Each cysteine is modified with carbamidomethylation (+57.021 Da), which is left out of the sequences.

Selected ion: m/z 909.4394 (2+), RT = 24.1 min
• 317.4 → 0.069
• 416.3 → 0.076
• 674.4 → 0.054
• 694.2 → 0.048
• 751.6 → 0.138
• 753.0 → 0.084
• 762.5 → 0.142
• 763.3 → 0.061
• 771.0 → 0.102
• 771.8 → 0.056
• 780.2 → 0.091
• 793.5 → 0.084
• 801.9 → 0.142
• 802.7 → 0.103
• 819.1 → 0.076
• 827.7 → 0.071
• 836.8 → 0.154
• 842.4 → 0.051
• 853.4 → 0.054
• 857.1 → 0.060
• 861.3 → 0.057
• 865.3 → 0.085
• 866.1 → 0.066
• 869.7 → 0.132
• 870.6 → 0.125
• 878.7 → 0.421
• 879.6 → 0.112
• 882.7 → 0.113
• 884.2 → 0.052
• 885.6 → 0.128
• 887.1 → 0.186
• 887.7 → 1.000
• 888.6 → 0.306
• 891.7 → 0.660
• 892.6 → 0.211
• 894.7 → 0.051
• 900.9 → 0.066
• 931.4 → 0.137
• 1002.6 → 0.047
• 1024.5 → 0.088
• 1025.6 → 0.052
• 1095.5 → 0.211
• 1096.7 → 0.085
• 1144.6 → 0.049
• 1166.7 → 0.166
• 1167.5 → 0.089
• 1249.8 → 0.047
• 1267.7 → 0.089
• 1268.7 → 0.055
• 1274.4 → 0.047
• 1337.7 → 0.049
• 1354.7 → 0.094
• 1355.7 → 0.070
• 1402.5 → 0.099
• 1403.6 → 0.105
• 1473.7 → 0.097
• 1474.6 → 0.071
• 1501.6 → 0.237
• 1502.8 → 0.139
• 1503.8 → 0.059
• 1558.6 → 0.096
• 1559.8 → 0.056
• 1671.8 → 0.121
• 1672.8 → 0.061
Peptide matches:
  SQTFSTAADNQTQVGIK + a sodium ion in place of a proton (+21.982 Da) (site open) | probable
Protein: Heat shock 70 kDa protein, mitochondrial, putative (Tb06.4F7.750, Q585X3); Protein positions: 443-459
Fragment assignments:
887.7: y8
888.6: y8 iso1
1501.6: y14 or b14
1095.5: y10
1166.7: y11
801.9: y15++
751.6: y14++
931.4: b9
1671.8: b16
1403.6: b13 iso1
1402.5: b13
1473.7: a14
1558.6: b15
1354.7: y13
1167.5: y11 iso1
1267.7: y12
1024.5: y9
1096.7: y10 iso1
416.3: y4
1355.7: y13 iso1
1672.8: b16 iso1
857.1: y16-H2O++
1559.8: b15 iso1
1268.7: y12 iso1
1025.6: y9 iso1
1337.7: y13-NH3
1274.4: b12
1249.8: y12-H2O

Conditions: Source organism: Trypanosoma brucei. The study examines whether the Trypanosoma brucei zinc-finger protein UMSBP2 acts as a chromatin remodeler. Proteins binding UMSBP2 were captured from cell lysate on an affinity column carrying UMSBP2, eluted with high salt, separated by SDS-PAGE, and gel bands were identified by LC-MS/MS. Sample details: material: cell lysate; treatment: affinity pull-down with TbUMSBP2 bait; extract: high-salt eluate, SDS-PAGE gel band, tryptic digest. Digestion: trypsin. Mass spectrometer LTQ Orbitrap, fragmentation CID. Fragment tolerance: 0.5 m/z.